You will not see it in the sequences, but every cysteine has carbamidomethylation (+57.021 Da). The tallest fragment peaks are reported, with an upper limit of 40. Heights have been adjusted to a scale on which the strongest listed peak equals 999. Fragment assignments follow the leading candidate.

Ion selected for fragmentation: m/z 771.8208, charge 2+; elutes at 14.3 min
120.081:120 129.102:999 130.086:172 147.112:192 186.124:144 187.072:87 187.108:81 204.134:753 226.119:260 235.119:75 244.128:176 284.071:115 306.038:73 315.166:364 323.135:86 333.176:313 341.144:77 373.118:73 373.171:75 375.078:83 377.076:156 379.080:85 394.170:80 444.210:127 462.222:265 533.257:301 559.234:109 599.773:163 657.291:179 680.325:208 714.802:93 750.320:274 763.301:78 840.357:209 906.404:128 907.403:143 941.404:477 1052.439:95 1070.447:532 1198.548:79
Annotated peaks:
mz,ion
120.08,imm. F
129.10,y1-H2O
130.09,y1-NH3
147.11,y1
186.12,y2-H2O
187.07,int(EG)
187.11,y2-NH3
204.13,y2
244.13,int(DK)
315.17,y3-H2O
333.18,y3
373.17,int(DKE)
444.21,y4-H2O
462.22,y4
533.26,y5
599.77,y10++
657.29,y11++
680.33,y6
714.80,y12++
840.36,y7
941.40,y8
1052.44,y9-H2O
1070.45,y9
1198.55,y10
Match: [Carbamyl]-ADDKETCFAEEGK (confidence 90%)
Calculated monoisotopic mass: 1541.6304 Da | Precursor error: -2.2 ppm | Bonds covered: 12 of 12 | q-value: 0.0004 | From protein: Albumin (ALB, P02768) | Protein positions: 585-597 | Neutral mass: 1541.627 Da | Stretches of unproven order: none

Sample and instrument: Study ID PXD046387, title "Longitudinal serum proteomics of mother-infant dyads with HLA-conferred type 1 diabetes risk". Taxonomy: Homo sapiens. Serum diluted in 8 M urea, reduced (DTT), alkylated (IAA), trypsin digested, SepPak desalted; 500 ng on EASY-nLC 1200 with 40 cm C18 column, Q Exactive HF, data-dependent top-15 HCD. Recorded for this sample: material: cord blood serum; clinical group: HLA-conferred type 1 diabetes risk; time: birth. The proteins underwent trypsin digestion. MS instrument: Q Exactive HF | fragmentation: HCD.